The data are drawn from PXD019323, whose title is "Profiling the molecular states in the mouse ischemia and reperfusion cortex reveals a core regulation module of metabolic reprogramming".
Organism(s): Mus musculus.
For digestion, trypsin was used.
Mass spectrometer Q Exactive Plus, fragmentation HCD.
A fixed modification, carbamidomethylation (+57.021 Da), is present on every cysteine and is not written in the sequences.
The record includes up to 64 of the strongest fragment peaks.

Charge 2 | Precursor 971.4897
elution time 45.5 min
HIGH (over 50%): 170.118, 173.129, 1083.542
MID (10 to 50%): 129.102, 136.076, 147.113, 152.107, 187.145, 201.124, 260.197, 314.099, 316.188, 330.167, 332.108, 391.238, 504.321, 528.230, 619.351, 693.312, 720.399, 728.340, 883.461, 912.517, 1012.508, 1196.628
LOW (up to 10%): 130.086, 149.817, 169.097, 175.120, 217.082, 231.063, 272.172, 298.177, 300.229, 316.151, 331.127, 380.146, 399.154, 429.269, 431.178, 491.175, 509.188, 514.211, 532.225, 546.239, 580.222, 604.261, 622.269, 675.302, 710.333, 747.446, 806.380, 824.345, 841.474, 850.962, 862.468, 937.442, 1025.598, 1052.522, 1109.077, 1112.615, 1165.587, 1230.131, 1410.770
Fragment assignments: y1 +K (147.11), y2 +L (260.20), y3 +M (391.24), y4 +L (504.32), y5 +D (619.35), y6 +T (720.40), y7 +Y (883.46), y8 +E (1012.51), y9 +A (1083.54), y10 +L (1196.63), y11 +K[hydroxyisobutyryl] (1410.77), b2 +TV (201.12), b3 +D (316.15), b4 +D (431.18), b5 +T (532.23), y1-H2O (129.10), y1-NH3 (130.09), b5-H2O (514.21), b6-H2O (728.34), a2 (173.13), int. DT (217.08), int. DD (231.06), int. TK[hydroxyisobutyryl]-H2O (298.18), int. DDT-H2O (314.10), int. TK[hydroxyisobutyryl] (316.19), int. TDL (330.17), int. DDT (332.11), int. YTD (380.15), int. TK[hydroxyisobutyryl]L (429.27), int. EYTD (509.19), int. DDTK[hydroxyisobutyryl] (546.24), immonium Y (136.08)
First choice: TVDDTK[hydroxyisobutyryl]LAEYTDLMLK
Reliability: highly likely
Not ruled out: none
Mods: hydroxyisobutyrylation on K6 | Calculated mass: 1940.9653 Da | Error: -0.2 ppm | Bond coverage: 14 of 15 | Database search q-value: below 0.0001 | Organism: Mus musculus | Measured neutral mass: 1940.965 Da | Residues the ladder does not order: T1-V2